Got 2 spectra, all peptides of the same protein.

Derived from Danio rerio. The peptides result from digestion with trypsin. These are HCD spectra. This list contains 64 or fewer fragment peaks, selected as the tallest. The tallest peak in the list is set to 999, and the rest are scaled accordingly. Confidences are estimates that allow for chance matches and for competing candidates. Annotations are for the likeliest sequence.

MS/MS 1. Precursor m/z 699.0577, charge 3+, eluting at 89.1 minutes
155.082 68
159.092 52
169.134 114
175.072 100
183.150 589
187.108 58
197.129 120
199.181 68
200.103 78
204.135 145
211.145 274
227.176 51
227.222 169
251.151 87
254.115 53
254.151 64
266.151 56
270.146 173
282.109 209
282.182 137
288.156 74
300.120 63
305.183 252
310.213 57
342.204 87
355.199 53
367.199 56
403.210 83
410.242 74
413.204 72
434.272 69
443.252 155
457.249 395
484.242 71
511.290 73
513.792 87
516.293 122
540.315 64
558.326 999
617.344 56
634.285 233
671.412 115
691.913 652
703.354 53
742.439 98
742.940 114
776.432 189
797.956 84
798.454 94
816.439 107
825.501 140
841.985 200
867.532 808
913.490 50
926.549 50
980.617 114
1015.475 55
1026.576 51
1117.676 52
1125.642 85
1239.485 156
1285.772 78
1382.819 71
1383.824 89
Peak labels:
204.14,y(2)
305.18,y(3)
558.33,y(6)
671.41,y(7)
867.53,y(9)
434.27,y(9)^2
980.62,y(10)
1117.68,y(11)
1285.77,y(13)
1382.82,y(14)
691.91,y(14)^2
742.44,y(15)^2
841.99,y(17)^2
300.12,b(3)
413.20,b(4)
484.24,b(5)
187.11,y(2)-NH3
288.16,y(3)-NH3
540.32,y(6)-H2O
797.96,y(16)-NH3^2
282.11,b(3)-H2O
175.07,a(2)
155.08,PG internal
169.13,PV-CO internal
183.15,PI-CO internal
197.13,PV internal
200.10,AQ internal
211.15,PI internal
251.15,HL internal
254.15,PGV internal
266.15,PPA internal
282.18,PIA internal
310.21,LPV internal
355.20,PGVT internal
367.20,TPPA internal
403.21,PPAH internal
410.24,PIAQ internal
511.29,PIAQT internal
516.29,PPAHL internal
742.94,y(15)^2 isotope
798.45,y(16)-NH3^2 isotope
1383.82,y(14) isotope
Top candidate: N[Deamidated]SPIAQTPPAHLPVIPGVTGK
Match confidence: 98%

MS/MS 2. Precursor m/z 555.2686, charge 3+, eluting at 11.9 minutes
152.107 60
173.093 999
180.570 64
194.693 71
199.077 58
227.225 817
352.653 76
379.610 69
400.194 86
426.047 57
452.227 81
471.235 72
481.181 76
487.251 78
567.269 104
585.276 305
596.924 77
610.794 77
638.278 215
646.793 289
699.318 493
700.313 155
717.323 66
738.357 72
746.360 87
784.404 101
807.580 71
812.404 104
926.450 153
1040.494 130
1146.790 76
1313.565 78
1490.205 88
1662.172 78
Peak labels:
173.09,y(2)
487.25,y(5)
738.36,y(7)
400.19,b(3)
471.24,b(4)
585.28,b(5)
699.32,b(6)
812.40,b(7)
926.45,b(8)
1040.49,b(9)
646.79,b(11)^2
746.36,b(13)^2
567.27,b(5)-H2O
638.28,b(11)-NH3^2
784.40,a(7)
452.23,HDAK internal
481.18,NNHD internal
Top candidate: RNEANNINNHDAKPG
Match confidence: 99%

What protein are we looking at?
Eukaryotic translation initiation factor 4E-binding protein 2 (eif4ebp2, Q6NYL2).

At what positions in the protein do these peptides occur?
NSPIAQTPPAHLPVIPGVTGK (60-80), RNEANNINNHDAKPG (88-102).

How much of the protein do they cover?
36 of 113 residues covered (32%).